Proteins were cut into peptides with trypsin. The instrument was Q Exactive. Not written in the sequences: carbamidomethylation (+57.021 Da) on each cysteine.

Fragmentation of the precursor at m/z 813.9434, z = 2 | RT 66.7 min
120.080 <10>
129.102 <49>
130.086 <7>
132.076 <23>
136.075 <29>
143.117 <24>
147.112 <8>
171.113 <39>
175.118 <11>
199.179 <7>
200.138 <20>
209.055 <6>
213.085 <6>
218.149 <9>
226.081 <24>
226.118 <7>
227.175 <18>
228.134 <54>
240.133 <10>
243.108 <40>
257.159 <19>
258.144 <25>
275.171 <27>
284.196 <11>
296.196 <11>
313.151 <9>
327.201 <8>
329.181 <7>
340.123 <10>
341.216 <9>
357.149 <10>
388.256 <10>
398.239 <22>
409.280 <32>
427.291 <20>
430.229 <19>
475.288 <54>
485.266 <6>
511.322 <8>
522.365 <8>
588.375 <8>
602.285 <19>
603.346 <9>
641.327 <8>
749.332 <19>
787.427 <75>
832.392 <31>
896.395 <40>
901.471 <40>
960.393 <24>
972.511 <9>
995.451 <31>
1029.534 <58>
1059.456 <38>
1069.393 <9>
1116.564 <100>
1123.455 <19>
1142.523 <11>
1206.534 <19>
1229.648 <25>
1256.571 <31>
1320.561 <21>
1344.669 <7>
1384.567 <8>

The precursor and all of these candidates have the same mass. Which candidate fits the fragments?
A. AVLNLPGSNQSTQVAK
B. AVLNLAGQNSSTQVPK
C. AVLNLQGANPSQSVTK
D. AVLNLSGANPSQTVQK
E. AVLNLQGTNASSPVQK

Candidate D: AVLNLSGANPSQTVQK. b and y ions that find a matching peak: 8 for A, 7 for B, 7 for C, 14 for D and 8 for E.

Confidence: firm
Peak identities:
  1116.564 y11
  787.427 y7
  1029.534 y10
  475.288 y4
  129.102 y1-H2O
  901.471 y8
  243.108 int. GAN
  171.113 b2
  275.171 y2
  258.144 y2-NH3
  1229.648 y12
  143.117 a2
  398.239 b4
  257.159 y2-H2O
  284.196 b3
  603.346 y5
  341.216 int. LNL
  972.511 y9
  313.151 int. PSQ
  511.322 b5
  641.327 int. PSQTVQ
  147.112 y1
  327.201 int. VLN
  329.181 int. QTV
  130.086 y1-NH3